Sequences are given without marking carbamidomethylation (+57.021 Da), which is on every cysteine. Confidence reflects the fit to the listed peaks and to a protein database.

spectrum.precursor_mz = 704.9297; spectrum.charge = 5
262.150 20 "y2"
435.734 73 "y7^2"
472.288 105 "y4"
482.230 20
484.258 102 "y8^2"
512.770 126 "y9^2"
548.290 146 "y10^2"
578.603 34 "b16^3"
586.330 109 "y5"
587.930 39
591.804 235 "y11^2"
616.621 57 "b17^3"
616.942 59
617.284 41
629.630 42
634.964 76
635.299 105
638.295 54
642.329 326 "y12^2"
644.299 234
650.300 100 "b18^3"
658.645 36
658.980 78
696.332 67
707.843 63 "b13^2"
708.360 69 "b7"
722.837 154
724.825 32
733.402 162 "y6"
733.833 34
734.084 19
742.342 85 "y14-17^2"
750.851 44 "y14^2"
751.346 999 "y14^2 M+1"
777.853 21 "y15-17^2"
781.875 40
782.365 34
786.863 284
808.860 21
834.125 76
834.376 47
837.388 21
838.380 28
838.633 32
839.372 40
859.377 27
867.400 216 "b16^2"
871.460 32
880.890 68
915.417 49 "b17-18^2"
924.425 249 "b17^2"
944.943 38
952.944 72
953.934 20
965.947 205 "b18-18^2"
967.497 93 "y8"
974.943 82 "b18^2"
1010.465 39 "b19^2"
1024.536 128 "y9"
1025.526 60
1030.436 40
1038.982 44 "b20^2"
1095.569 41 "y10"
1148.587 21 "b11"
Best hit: GLTEGLHGFHVHEFGDNTAGCTSAGPHFNPLSR with an M+1 precursor 90%
Mods: only the fixed ones; Calculated monoisotopic mass: 3518.6174 Da; Bond coverage: 18 of 32; Source protein: Superoxide dismutase [Cu-Zn] (SOD1, P00441); Location: 38-70; Organism: Homo sapiens

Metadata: The sample comes from Homo sapiens. Conditions of this sample: run type: fraction series; material: cell lysate tryptic digest; method: 2D SCX-RP UHPLC-MS/MS, long gradients; fraction: SCX 500 mM salt step. Digestion enzyme: trypsin. Precursor fragmentation: HCD.